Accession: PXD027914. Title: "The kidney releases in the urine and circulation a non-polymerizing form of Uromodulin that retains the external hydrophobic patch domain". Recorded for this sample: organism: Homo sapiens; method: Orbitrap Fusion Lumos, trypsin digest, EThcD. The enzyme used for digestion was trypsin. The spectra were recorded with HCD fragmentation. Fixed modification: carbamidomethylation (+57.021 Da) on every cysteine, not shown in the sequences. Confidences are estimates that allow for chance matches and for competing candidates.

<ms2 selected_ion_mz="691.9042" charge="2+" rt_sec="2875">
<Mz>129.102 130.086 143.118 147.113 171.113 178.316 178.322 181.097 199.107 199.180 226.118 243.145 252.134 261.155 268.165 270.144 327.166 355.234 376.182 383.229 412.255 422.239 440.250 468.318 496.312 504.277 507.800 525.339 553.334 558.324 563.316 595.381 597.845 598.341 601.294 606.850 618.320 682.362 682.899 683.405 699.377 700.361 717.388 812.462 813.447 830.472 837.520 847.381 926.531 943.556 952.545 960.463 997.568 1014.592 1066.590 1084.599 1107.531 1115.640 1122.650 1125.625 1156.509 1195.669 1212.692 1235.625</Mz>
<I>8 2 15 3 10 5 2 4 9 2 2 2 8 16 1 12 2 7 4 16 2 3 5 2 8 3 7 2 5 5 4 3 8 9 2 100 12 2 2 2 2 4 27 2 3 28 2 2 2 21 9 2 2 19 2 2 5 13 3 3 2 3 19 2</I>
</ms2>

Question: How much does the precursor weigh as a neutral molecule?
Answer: Applying (m/z − 1.00728) × 2 yields 1381.794 Da.

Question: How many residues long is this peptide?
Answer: The peptide has 13 residues.

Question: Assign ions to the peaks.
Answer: 129.10 y1-H2O, 130.09 y1-NH3, 143.12 a2, 147.11 y1, 171.11 b2, 181.10 internal PT-H2O, 199.11 internal PT, 243.15 y2-H2O, 252.13 internal PTA-H2O, 261.16 y2, 268.17 b3, 270.14 internal PTA, 376.18 y3, 383.23 internal IPTA, 412.26 a5, 422.24 b5-H2O, 440.25 b5, 496.31 internal PTALI, 504.28 y4, 507.80 y9++, 525.34 a6, 553.33 b6, 558.32 y10++, 595.38 internal PTALIV, 597.85 y11-H2O++, 598.34 y11-NH3++, 601.29 y5-NH3, 606.85 y11++, 618.32 y5, 682.90 prec-H2O++, 683.41 prec-H2O++ 13C, 699.38 y6-H2O, 700.36 y6-NH3, 717.39 y6, 812.46 y7-H2O, 813.45 y7-NH3, 830.47 y7, 926.53 y8-NH3, 943.56 y8, 997.57 y9-NH3, 1014.59 y9, 1115.64 y10, 1122.65 b11, 1195.67 y11-NH3, 1212.69 y11

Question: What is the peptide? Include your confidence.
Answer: GIPTALIVNKDNK
Estimated probability: 0.99